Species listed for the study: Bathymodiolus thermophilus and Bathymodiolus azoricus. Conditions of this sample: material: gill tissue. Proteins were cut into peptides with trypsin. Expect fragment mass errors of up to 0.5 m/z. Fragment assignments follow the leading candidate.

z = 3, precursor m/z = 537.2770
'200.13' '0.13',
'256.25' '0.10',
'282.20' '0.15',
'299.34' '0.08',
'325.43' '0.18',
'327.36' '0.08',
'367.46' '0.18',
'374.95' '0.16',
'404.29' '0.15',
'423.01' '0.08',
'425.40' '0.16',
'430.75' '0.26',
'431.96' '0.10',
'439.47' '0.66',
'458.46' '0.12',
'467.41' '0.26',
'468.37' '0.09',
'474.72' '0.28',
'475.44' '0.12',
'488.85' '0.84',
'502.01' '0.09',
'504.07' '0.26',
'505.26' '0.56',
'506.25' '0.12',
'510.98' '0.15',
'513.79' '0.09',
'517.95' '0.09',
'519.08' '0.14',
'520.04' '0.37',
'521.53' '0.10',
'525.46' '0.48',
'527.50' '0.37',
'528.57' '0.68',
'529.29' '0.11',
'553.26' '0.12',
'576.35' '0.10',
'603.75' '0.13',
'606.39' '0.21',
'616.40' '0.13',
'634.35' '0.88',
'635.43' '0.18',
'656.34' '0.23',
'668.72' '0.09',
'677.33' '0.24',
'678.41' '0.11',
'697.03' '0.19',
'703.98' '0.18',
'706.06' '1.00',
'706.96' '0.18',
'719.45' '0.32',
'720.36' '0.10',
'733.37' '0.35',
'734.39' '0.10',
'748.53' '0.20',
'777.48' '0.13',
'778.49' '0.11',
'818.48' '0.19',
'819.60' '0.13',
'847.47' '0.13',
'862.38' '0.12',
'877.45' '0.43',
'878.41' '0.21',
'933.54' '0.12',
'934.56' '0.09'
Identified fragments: y4 at 404.29 | y5 +T at 505.26 | y6 +E at 634.35 | y7 +V at 733.37 | y8 +E at 862.38 | y9 +A at 933.54 | y9++ at 467.41 | y13++ at 656.34 | y14++ +V at 706.06 | b2 +AQ at 200.13 | b7 at 677.33 | b8++ +A at 374.95 | b9 +E at 877.45 | b9++ at 439.47 | b10++ +V at 488.85 | b11++ +E at 553.26 | b12++ +T at 603.75 | b14++ +EA at 703.98 | y5 M+1 at 506.25 | y6 M+1 at 635.43 | b7 M+1 at 678.41 | y7 M+1 at 734.39 | b9 M+1 at 878.41 | y9 M+1 at 934.56
Peptide call: AQVAHAVAEVETEAGK
Conf.: 99%
Mods: none
Calculated mass: 1608.8107 Da
Bonds covered: 9 of 15
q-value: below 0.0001
Precursor neutral mass: 1608.809 Da
Order not fixed by the main ion series: A1-Q2, A4-V7, E13-A14, G15-K16